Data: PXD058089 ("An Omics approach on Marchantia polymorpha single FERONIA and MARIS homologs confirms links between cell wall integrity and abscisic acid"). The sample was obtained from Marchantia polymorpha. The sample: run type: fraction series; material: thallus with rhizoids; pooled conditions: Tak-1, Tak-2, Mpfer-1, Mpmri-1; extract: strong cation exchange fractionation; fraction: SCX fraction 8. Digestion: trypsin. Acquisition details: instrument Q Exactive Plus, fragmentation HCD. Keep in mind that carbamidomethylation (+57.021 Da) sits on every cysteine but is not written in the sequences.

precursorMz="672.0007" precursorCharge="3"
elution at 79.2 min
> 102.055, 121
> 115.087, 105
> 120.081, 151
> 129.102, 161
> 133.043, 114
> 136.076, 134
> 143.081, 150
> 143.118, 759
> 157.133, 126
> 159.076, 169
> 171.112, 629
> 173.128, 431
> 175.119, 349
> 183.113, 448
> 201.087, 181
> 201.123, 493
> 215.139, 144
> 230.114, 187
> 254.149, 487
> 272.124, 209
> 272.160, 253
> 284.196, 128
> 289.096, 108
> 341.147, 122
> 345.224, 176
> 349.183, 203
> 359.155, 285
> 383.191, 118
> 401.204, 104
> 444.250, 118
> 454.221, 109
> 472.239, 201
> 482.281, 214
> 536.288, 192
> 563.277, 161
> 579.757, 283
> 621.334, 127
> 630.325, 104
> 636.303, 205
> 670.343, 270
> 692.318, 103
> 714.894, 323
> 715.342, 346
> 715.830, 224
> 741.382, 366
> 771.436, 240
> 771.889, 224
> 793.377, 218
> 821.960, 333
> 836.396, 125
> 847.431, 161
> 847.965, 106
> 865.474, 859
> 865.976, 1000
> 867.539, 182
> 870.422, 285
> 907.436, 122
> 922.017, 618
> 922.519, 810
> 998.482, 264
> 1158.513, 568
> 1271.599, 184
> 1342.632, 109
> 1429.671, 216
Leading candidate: ISAAEISAICQEAGMHAVR (prob. 99%)
Error: +1.5 ppm
Intensity explained: 44%
Bonds covered: 15 of 18
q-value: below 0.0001
Protein: 26S proteasome regulatory subunit 6B homolog (AXG93_3310s1180, A0A176W110)
Precursor neutral mass: 2012.980 Da
Explained peaks: 102.055 E immonium | 133.043 C(cam) immonium | 173.128 a2 | 175.119 y1 | 183.113 b2-H2O | 201.123 b2 | 230.114 int. SAA | 254.149 b3-H2O | 272.124 int. AAE | 272.160 b3 | 345.224 y3 | 359.155 int. SAAE | 401.204 int. AEIS | 472.239 b5 | 482.281 y4 | 579.757 y10++ | 636.303 y11++ | 670.343 y6 | 715.342 y13++ | 741.382 y7 | 836.396 y15++ | 870.422 y8 | 907.436 y17++ | 998.482 y9 | 1158.513 y10 | 1271.599 y11 | 1342.632 y12 | 1429.671 y13